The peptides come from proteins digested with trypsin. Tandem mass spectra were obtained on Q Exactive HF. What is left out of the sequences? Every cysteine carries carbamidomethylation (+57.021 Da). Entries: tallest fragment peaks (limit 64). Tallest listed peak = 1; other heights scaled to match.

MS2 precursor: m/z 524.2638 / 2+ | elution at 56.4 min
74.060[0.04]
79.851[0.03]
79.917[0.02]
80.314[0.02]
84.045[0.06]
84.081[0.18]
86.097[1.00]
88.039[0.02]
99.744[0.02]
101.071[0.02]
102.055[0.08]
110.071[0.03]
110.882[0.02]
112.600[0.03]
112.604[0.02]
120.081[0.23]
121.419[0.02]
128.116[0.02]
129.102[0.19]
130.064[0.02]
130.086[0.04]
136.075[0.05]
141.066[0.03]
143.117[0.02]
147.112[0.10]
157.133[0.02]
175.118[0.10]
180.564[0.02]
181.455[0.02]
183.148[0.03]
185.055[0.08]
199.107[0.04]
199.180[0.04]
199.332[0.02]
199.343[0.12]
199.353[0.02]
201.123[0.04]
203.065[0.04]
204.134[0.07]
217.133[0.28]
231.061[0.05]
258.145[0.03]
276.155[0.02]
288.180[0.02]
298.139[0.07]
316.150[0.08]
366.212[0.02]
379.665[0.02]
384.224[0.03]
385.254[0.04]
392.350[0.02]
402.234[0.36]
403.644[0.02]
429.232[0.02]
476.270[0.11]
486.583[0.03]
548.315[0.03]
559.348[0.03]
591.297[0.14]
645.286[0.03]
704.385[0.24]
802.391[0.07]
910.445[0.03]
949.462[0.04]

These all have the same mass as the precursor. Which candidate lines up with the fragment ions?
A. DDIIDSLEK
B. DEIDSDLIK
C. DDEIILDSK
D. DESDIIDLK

The answer is A. In terms of matched b and y ions, the counts are 6 for A, 2 for B, 2 for C and 2 for D.

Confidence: almost certain, 99%
Fragment annotation: Imm-E-H2O 84.05, Imm-K-NH3 84.08, Imm-L/I 86.10, a1 88.04, Imm-E 102.06, y1-H2O 129.10, y1-NH3 130.09, y1 147.11, a2 203.07, b2 231.06, y2-H2O 258.15, y2 276.16, a3 316.15, int. IIDS 429.23, y4 476.27, y5 591.30, y6 704.39